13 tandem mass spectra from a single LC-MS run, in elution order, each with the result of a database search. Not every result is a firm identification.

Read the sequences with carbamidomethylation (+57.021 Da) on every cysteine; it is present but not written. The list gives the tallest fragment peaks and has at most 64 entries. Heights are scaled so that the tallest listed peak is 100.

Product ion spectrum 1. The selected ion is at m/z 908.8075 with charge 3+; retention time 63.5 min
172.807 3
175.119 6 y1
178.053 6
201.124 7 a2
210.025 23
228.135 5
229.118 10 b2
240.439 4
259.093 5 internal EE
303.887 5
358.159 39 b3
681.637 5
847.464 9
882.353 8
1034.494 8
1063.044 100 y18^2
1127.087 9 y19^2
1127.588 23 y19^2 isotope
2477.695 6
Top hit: VEEIKPSWTARPICLPCTKPANR picked at isotope +1
Match confidence: low

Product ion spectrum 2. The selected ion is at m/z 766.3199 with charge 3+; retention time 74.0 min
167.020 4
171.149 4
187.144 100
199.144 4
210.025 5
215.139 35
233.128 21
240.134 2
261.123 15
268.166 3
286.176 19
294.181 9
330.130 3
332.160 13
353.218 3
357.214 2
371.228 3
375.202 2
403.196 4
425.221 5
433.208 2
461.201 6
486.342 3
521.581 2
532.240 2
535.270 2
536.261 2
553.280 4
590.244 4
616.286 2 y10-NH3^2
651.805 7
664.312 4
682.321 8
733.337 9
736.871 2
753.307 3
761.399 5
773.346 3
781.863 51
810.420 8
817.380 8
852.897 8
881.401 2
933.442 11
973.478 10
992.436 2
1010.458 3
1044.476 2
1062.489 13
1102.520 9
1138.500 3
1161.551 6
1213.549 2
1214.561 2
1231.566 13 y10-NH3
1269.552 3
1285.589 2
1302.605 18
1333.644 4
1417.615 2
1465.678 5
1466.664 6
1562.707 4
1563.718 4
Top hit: TDDGCNRDDVFHRTDEGCK
Match confidence: very low
Competing matches: SN(+0.98)M(+15.99)GSDKMGMTLSSSSSDNQSK picked at isotope +1 (very low); SNM(+15.99)GSDKMGMTLSSSSSDN(+0.98)QSK picked at isotope +1 (very low); SNMGSDKMGM(+15.99)TLSSSSSDNQSK picked at isotope +2 (very low)

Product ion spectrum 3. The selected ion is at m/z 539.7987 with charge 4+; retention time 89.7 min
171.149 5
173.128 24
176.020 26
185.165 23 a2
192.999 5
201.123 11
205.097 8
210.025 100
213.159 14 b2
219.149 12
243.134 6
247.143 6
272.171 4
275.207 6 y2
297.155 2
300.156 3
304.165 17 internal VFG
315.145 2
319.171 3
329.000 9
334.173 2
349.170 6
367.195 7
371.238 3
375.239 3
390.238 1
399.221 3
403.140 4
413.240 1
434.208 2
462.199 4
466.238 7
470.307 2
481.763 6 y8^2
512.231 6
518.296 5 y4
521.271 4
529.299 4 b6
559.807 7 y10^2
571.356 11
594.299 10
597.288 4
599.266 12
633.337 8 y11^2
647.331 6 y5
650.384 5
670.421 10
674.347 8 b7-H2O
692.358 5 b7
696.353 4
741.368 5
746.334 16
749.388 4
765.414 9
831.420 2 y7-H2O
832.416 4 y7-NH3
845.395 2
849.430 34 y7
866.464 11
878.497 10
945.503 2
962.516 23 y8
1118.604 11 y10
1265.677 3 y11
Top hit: IVTGTGYVVFGVITTENEKK picked at isotope +1
Match confidence: very high

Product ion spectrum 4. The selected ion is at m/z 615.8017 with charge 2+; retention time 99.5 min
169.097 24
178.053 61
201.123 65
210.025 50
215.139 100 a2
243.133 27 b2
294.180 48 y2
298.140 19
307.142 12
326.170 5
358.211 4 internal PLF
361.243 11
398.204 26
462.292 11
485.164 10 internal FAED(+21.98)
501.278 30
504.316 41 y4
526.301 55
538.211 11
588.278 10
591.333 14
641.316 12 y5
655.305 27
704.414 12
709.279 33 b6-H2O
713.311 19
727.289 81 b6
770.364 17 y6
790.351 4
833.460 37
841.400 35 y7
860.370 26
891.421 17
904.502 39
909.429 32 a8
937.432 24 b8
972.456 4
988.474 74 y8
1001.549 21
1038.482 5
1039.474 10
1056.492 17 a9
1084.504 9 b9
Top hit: ELFAEDPLFK plus a sodium ion in place of a proton (+21.982 Da), site not determined
Match confidence: high

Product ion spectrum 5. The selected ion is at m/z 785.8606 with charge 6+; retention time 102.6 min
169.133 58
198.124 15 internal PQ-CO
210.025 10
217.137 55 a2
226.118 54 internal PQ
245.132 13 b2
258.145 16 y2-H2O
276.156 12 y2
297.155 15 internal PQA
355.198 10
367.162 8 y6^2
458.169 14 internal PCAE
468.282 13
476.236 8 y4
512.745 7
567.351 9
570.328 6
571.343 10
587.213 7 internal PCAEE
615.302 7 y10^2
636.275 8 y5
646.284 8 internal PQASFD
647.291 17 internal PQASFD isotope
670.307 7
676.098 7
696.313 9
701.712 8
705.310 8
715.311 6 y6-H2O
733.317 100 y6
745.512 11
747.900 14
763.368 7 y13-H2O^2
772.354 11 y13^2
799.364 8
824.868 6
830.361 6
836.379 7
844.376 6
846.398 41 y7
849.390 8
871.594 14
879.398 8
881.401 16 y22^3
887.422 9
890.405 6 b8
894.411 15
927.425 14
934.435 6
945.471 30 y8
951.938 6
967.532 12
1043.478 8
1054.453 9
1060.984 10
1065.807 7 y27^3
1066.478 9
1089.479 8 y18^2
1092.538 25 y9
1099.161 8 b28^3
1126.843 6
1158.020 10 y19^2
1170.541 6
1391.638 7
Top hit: IMPQASFDQLHM(+15.99)VSETVHDVLHACCKDEQGHFVLPCAEEK picked at isotope +1
Match confidence: moderate
Competing matches: IMPQASFDQLHM(+15.99)VSETVHDVLHACCKDEQ(+0.98)GHFVLPCAEEK (very low); IMPQASFDQ(+0.98)LHM(+15.99)VSETVHDVLHACCKDEQGHFVLPCAEEK (very low)

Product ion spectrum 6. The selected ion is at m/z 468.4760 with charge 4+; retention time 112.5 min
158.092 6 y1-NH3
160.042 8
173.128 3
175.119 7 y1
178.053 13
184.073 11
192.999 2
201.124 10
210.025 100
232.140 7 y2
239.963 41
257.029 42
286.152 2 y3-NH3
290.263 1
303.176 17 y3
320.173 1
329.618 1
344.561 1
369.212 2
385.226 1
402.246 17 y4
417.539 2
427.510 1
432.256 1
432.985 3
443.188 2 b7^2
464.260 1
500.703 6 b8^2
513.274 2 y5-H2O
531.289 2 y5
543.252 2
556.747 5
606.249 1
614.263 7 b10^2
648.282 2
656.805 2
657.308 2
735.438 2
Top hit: DLKDFDLDINLEVAGR, carrying a calcium ion in place of two protons (+37.947 Da) at an undetermined site
Match confidence: high

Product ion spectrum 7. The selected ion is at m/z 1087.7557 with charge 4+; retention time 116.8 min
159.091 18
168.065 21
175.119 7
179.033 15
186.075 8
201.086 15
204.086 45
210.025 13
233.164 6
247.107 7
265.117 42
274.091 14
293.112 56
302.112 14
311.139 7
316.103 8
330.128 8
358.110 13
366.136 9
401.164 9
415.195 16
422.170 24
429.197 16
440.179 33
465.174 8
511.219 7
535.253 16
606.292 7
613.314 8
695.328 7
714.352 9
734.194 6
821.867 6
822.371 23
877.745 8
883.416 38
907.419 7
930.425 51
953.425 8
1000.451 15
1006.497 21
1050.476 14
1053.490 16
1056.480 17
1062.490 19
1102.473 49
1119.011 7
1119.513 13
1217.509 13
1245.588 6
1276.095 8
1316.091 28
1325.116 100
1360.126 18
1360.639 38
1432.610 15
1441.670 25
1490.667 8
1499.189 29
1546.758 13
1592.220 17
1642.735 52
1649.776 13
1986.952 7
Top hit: no reliable match

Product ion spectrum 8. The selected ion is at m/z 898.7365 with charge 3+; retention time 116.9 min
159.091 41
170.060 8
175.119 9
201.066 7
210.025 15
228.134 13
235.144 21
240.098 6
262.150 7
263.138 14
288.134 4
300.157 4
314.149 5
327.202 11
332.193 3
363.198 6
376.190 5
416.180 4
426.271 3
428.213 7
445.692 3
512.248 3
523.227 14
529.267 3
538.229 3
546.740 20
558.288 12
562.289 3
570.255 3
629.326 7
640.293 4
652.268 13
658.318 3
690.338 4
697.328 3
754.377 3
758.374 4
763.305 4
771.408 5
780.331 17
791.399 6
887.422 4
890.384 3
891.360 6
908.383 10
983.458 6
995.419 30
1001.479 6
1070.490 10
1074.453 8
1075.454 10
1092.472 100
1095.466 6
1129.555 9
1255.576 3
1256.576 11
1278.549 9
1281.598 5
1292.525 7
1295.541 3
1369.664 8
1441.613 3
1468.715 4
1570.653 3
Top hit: no confident match

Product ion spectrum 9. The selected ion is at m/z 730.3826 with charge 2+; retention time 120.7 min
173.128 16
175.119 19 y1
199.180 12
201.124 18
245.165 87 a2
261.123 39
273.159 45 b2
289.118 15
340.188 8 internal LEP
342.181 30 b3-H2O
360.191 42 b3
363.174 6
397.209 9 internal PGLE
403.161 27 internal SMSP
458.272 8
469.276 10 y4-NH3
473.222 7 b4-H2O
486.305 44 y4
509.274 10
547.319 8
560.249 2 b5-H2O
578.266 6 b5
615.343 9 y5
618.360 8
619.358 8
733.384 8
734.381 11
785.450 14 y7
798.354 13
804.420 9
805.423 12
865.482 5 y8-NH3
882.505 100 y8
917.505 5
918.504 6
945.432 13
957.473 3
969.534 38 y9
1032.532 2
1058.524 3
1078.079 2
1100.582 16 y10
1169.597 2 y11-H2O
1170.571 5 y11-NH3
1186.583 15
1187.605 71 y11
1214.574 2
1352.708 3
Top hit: (+26.02)-VFSMSPGLEPLTR
Match confidence: moderate

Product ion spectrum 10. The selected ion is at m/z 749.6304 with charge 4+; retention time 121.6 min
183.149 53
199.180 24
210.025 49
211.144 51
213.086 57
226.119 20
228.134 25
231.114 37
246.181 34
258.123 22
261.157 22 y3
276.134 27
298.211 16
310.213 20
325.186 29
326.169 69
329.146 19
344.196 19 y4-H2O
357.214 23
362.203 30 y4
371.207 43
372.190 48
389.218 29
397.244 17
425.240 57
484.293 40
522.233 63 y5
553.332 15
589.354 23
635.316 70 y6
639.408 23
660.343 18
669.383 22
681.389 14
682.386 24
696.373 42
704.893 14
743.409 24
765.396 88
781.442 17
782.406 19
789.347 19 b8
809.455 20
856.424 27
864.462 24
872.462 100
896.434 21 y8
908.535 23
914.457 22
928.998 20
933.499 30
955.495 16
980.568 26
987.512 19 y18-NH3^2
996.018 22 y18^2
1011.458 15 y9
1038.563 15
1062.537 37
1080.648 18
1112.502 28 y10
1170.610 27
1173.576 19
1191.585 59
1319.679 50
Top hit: MAATEVEGITPLNLKDVVTDNFLCTGGK picked at isotope +2
Match confidence: high

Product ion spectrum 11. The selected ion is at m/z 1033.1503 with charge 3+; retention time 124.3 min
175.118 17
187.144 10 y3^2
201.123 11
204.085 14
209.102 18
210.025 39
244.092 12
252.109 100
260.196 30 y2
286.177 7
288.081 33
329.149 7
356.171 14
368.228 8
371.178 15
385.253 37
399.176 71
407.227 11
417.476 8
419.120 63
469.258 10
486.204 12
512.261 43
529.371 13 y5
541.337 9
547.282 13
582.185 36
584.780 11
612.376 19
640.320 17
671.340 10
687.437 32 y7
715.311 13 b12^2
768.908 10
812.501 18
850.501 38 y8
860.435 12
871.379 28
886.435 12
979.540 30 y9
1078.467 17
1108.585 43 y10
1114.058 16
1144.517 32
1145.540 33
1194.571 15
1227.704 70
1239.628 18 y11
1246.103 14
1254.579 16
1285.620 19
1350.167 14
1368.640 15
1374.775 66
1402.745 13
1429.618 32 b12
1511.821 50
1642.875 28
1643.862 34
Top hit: FGLNESKFDDFEVEAEMEEYGTGVILK picked at isotope +1
Match confidence: high

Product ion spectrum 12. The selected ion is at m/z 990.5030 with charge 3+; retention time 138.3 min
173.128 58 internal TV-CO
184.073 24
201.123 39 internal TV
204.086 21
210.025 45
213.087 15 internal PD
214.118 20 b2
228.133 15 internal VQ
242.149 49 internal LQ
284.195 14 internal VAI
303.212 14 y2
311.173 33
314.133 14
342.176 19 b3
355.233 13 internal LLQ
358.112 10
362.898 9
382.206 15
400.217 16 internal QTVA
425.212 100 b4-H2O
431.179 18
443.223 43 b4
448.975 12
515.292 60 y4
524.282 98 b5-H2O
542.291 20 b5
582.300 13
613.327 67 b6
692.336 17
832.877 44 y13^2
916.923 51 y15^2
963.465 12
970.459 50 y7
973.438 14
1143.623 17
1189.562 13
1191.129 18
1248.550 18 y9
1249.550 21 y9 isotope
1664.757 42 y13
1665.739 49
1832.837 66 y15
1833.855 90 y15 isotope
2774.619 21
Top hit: (+43.01)-AVQTVAIGLLQPAPATFYDYYEPDRK
Match confidence: low

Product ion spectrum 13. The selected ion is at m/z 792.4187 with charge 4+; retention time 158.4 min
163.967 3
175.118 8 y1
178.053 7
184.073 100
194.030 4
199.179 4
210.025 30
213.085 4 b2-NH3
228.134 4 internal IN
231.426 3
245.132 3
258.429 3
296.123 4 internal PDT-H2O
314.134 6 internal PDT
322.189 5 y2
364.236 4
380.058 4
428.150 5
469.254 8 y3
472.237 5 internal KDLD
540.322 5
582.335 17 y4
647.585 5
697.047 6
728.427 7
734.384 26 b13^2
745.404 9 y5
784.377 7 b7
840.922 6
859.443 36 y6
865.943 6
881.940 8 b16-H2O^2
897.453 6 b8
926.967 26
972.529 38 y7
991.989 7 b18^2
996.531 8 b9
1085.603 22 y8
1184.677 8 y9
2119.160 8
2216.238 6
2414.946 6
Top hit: TQDKITD(-18.01)IVKDLDPDTAMVLINYIFFR
Match confidence: very low
Competing matches: TQD(-18.01)KITDIVKDLDPDTAMVLINYIFFR (very low); TQDKIT(-18.01)DIVKDLDPDTAMVLINYIFFR (very low)

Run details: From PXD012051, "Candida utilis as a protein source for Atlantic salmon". The analysed material came from Salmo salar. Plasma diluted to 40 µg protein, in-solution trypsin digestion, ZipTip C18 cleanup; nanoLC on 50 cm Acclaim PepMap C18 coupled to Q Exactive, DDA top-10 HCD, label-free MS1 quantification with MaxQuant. The sample: material: blood plasma. Protease for the digest: trypsin. The instrument used was Q Exactive.